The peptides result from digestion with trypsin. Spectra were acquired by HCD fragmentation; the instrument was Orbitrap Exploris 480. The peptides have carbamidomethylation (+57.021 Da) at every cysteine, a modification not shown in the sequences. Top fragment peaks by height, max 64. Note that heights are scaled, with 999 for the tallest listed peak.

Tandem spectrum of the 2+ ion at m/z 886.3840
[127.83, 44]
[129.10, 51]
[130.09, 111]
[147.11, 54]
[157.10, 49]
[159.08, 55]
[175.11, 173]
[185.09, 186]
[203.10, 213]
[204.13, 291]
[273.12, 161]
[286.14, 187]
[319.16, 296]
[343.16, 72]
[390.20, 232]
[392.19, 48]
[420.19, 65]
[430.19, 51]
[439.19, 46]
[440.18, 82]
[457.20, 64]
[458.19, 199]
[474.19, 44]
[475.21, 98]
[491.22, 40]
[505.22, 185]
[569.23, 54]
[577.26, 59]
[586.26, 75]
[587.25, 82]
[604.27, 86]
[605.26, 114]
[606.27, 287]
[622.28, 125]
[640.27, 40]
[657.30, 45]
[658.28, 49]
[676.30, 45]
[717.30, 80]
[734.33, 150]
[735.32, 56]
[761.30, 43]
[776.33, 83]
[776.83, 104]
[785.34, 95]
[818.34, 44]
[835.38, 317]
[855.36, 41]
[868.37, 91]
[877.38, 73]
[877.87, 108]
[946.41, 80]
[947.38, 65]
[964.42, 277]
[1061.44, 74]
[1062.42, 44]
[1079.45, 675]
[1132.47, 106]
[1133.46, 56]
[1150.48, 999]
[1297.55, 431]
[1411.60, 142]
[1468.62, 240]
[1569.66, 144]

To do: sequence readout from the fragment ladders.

With a charge of 2+, the precursor at m/z 886.3840 amounts to 1770.753 Da as a neutral molecule.

In the y series, reading runs from the C-terminus and begins at water plus a proton (19.018):
y1 147.11: +128.09 = K
y2 204.13: +57.02 = G
y3 319.16: +115.03 = tentatively D
y4 390.20: +71.04 = A
y5 505.22: +115.02 = D
y6 606.27: +101.05 = T
y7 734.33: +128.06 = Q
y8 835.38: +101.05 = T
y9 964.42: +129.04 = E
y10 1079.45: +115.03 = D
y11 1150.48: +71.03 = A
y12 1297.55: +147.07 = F
y13 1411.60: +114.05 = N
y14 1468.62: +57.02 = G
y15 1569.66: +101.04 = T
The gap from the last y ion to the whole peptide (MH+) is 202.10, which corresponds to tentatively T + T

b series read N-terminus first; origin at a proton (1.007):
b2 203.10: +202.09 = a gap consistent with A + M, or T + T
b 475.21: +272.11 = a gap, left open
b 622.28: +147.07 = F

Putting the steps together: {202.09}TGNFADETQTDA{115.03}GK. This is not a full sequence.

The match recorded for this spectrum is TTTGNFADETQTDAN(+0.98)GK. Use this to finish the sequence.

TT accounts for the 202.09 gap (calc. 202.095).
N(+0.98) accounts for the 115.03 gap (calc. 115.027).
Its calculated mass is 1770.754 Da, and the precursor gives 1770.753.

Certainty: 99%
Matched peaks: y1+ at 147.11, y2+ at 204.13, y3+ at 319.16, y4+ at 390.20, y5+ at 505.22, y6+ at 606.27, y7+ at 734.33, y8+ at 835.38, y9+ at 964.42, y10+ at 1079.45, y11+ at 1150.48, y12+ at 1297.55, y13+ at 1411.60, y14+ at 1468.62, y15+ at 1569.66, y15++ at 785.34, b2+ at 203.10, b5+ at 475.21, b6+ at 622.28, y1-H2O+ at 129.10, y1-NH3+ at 130.09, y7-NH3+ at 717.30, y8-NH3+ at 818.34, y9-H2O+ at 946.41, y10-H2O+ at 1061.44, y10-NH3+ at 1062.42, y11-H2O+ at 1132.47, y11-NH3+ at 1133.46, y12-H2O++ at 640.27, y15-H2O++ at 776.33, y15-NH3++ at 776.83, b2-H2O+ at 185.09, b3-H2O+ at 286.14, b4-H2O+ at 343.16, b5-H2O+ at 457.20, b5-NH3+ at 458.19, b6-H2O+ at 604.27, b6-NH3+ at 605.26, b7-NH3+ at 676.30, a2+ at 175.11, parent-H2O++ at 877.38, parent-NH3++ at 877.87, TG internal at 159.08, TGN internal at 273.12, TGNF internal at 420.19